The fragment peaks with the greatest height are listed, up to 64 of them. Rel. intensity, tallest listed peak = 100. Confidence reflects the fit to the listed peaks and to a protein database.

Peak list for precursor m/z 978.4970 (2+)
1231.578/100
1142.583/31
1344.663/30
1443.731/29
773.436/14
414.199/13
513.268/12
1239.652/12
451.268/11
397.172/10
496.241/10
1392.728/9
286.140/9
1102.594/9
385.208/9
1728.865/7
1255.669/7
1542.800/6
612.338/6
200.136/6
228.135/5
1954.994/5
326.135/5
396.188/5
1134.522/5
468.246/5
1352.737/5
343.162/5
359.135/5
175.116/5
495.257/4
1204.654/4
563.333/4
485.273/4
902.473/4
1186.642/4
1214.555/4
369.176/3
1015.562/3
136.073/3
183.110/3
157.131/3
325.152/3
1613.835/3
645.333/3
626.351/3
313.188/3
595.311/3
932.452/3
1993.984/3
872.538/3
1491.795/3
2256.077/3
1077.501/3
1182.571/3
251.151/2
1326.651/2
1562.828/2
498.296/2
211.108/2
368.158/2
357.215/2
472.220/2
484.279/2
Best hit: QVDAVVLPGGFSYGDYLR
ID confidence: 99%
Alternatives: none
Modifications: none
Elemental formula: C90H134N22O27
Calculated monoisotopic mass: 1954.9789 Da
Intensity explained: 62%
Protein match: Phosphoribosylformylglycinamidine synthase subunit PurQ (purQ, A0ABY3Z311)
Protein positions: 42-59
Measured neutral mass: 1954.979 Da
Residues whose order the peaks leave open: Q1-V2, G10-D15, Y16-R18
Fragment matches:
1231.578/100 y11
1142.583/31 ?
1344.663/30 y12
1443.731/29 y13
773.436/14 ?
414.199/13 b4
513.268/12 b5
1239.652/12 ?
451.268/11 y3
397.172/10 b4-NH3
496.241/10 b5-NH3
1392.728/9 ?
286.140/9 int VDA
1102.594/9 ?
385.208/9 int VDAV
1728.865/7 y16
1255.669/7 ?
1542.800/6 y14
612.338/6 b6
200.136/6 ?
228.135/5 b2
1954.994/5 ?
326.135/5 b3-NH3
396.188/5 b4-H2O
1134.522/5 y10
468.246/5 ?
1352.737/5 ?
343.162/5 b3
359.135/5 ?
175.116/5 ?
495.257/4 b5-H2O
1204.654/4 ?
563.333/4 ?
485.273/4 a5
902.473/4 ?
1186.642/4 ?
1214.555/4 y11-NH3
369.176/3 ?
1015.562/3 ?
136.073/3 ?
183.110/3 ?
157.131/3 ?
325.152/3 b3-H2O
1613.835/3 y15
645.333/3 ?
626.351/3 ?
313.188/3 ?
595.311/3 b6-NH3
932.452/3 ?
1993.984/3 ?
872.538/3 ?
1491.795/3 ?
2256.077/3 ?
1077.501/3 y9
1182.571/3 ?
251.151/2 ?
1326.651/2 y12-H2O
1562.828/2 ?
498.296/2 ?
211.108/2 b2-NH3
368.158/2 ?
357.215/2 ?
472.220/2 ?
484.279/2 ?

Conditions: The origin of the sample is Streptomyces rimosus subsp. rimosus. Sample details: material: cells. Peptides were produced with trypsin as the protease. Spectra were acquired on Q Exactive HF. The peak lists were processed by MaxQuant, which moves fragments of known charge to their 1+ m/z.